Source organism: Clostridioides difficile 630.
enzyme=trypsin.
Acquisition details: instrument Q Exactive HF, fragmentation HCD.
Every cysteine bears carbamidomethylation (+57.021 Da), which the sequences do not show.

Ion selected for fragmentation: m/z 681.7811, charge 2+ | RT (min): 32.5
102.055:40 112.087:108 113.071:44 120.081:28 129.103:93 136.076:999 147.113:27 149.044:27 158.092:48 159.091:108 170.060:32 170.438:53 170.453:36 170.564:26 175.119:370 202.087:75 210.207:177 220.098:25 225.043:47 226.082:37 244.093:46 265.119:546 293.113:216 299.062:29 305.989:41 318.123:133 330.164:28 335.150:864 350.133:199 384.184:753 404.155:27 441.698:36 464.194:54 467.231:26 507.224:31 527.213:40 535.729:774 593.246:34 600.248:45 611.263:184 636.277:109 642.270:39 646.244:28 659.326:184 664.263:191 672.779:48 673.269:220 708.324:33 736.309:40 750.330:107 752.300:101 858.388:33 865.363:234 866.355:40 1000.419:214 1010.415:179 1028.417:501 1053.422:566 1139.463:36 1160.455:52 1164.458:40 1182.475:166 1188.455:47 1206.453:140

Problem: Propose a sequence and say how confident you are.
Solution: YEGMDRFECR
Conf.: almost certain, 99%
Close rivals: none

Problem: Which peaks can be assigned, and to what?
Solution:
ion	m/z
Imm-E	102.055
Imm-R-17	112.087
Imm-F	120.081
Imm-Y	136.076
y1-17	158.092
y1	175.119
a2	265.119
b2	293.113
y2-17	318.123
y2	335.150
b3	350.133
y5^2+	384.184
y6^2+	441.698
y3	464.194
y7^2+	507.224
y8-17^2+	527.213
y8^2+	535.729
y4-18	593.246
y9^2+	600.248
y4	611.263
precursor-18^2+	672.779
precursor-17^2+	673.269
y5-17	750.330
b6	752.300
y6-17	865.363
a8	1000.419
b8-18	1010.415
b8	1028.417
y8-17	1053.422
a9	1160.455
y9-17	1182.475
b9	1188.455

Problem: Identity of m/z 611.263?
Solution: The peak at m/z 611.263 is assigned to y4, which represents the last 4 residues (FECR), charge 1+.